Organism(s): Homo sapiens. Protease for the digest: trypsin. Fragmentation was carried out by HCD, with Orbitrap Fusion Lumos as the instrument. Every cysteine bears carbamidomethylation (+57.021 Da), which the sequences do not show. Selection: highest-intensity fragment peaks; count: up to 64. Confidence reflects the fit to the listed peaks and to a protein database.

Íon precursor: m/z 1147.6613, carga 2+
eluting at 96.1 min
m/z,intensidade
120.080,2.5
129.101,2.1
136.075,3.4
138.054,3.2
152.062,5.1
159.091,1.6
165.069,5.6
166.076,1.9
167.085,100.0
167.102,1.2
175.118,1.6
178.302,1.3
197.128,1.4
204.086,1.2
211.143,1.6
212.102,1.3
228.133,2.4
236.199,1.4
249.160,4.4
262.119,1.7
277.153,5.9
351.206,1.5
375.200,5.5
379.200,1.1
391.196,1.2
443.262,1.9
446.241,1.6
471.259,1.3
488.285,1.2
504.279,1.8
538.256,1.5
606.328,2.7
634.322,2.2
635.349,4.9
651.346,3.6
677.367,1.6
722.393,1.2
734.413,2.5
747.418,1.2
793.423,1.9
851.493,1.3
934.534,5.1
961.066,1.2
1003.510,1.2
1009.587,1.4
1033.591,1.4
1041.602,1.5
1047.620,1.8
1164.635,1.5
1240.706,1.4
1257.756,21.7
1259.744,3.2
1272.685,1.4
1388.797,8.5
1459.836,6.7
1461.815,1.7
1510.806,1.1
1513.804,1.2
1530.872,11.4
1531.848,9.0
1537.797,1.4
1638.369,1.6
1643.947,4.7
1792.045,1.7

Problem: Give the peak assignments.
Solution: y5 = 635.349, y6 = 734.413, y8 = 934.534, y9 = 1047.620, y11 = 1257.756, y12 = 1388.797, y13 = 1459.836, y14 = 1530.872, y15 = 1643.947, y18++ = 1009.587, b2 = 277.153, b4 = 504.279, b5 = 651.346, y1-H2O = 129.101, b5-NH3 = 634.322, b6-NH3 = 747.418, a2 = 249.160, internal LNF = 375.200, internal NFIA = 446.241, internal LLNF = 488.285, imm(F) = 120.080, imm(Y) = 136.075

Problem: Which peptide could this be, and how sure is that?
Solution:
#1 YLLNFIAAMPLISLVNNFLK (90%)

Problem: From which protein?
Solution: ATP-binding cassette sub-family D member 3 (ABCD3, P28288), residues 125 to 144.

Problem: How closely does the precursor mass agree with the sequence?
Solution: We calculate m/z 1147.6527, so the error is +7.5 ppm.